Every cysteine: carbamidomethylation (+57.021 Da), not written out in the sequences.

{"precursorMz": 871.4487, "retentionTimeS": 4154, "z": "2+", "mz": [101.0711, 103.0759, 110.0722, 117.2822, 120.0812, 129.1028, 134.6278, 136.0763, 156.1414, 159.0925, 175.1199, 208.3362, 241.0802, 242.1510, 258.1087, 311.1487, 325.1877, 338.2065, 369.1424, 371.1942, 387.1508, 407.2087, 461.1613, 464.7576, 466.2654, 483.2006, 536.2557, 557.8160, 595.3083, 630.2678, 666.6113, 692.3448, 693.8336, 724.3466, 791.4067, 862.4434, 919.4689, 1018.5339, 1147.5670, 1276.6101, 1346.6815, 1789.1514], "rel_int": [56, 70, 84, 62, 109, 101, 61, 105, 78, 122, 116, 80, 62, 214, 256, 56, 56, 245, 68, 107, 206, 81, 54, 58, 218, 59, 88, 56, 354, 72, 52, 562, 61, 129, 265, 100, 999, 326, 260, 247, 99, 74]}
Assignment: (pyro)-QLLQEEVGAVGVETMR (prob. 90%)
Mods: cyclisation to pyroglutamate on the N-terminus
Formula: C74H124N20O26S
Intensity explained: 76%
Bond coverage: 11 of 15
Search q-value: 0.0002
From protein: Probable D-lactate dehydrogenase, mitochondrial (LDHD, Q86WU2)
Species: Homo sapiens
Fragment ions:
* 101.07 = Imm-Q
* 175.12 = y1
* 242.15 = internal LQ
* 258.11 = internal QE
* 338.21 = b3
* 369.14 = internal QEE-18
* 371.19 = internal LQE
* 387.15 = internal QEE
* 407.21 = y3
* 466.27 = b4
* 536.26 = y4
* 595.31 = b5
* 692.34 = y6
* 693.83 = y13-18^2
* 724.35 = b6
* 791.41 = y7
* 862.44 = y8
* 919.47 = y9
* 1018.53 = y10
* 1147.57 = y11
* 1276.61 = y12

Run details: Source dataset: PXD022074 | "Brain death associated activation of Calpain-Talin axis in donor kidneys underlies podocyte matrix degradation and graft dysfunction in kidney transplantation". Sample species: Homo sapiens. The sample: run type: fraction series; material: kidney cortex biopsy, pooled; fraction: gel slice 14. Protease for the digest: trypsin. Run on Q Exactive HF.